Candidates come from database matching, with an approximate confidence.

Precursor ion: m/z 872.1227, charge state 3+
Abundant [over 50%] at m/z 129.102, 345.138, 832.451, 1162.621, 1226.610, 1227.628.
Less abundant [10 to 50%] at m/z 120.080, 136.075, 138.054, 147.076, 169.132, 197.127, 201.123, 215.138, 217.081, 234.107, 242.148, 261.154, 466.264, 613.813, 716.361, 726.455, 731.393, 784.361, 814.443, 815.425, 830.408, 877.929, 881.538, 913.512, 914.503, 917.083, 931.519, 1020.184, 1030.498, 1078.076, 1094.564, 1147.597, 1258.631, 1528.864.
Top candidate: QVKDVYVVTDQIPVFVTM[Oxidation]FQKN 90%
Precursor mass error: -1.9 ppm | Backbone bonds with an ion: 7 of 21 | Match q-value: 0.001 | From protein: Transmembrane glycoprotein NMB (GPNMB, Q14956) | Position in protein: 225-246 | Organism: Homo sapiens | Residues the ladder does not order: Q1-V7, T9-D10, Q11-I12, P13-V14, F15-V16, T17-Q20, K21-N22
Ions assigned: 120.080 Imm-F, 136.075 Imm-Y, 169.132 int. PV-28, 197.127 int. PV, 201.123 int. VT, 217.081 int. TD, 242.148 int. QI, 261.154 y2, 345.138 int. TDQ, 466.264 b8^2+, 613.813 y10^2+, 716.361 b6-17, 784.361 y6, 814.443 b7-18, 815.425 b7-17, 832.451 b7, 913.512 b8-18, 914.503 b8-17, 931.519 b8, 1030.498 y8, 1147.597 b10, 1162.621 y10-64, 1226.610 y10, 1258.631 b11-17

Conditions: This sample is of Homo sapiens origin. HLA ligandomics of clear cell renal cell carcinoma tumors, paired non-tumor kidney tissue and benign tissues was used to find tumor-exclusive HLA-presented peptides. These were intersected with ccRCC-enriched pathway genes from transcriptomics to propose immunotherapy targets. The sample: material: tumor tissue; clinical group: clear cell renal cell carcinoma; extract: HLA class II peptides (Tü39 and L243 immunoprecipitation). Digestion: none; peptides measured without protease treatment. Instrument: LTQ Orbitrap; fragmentation: HCD.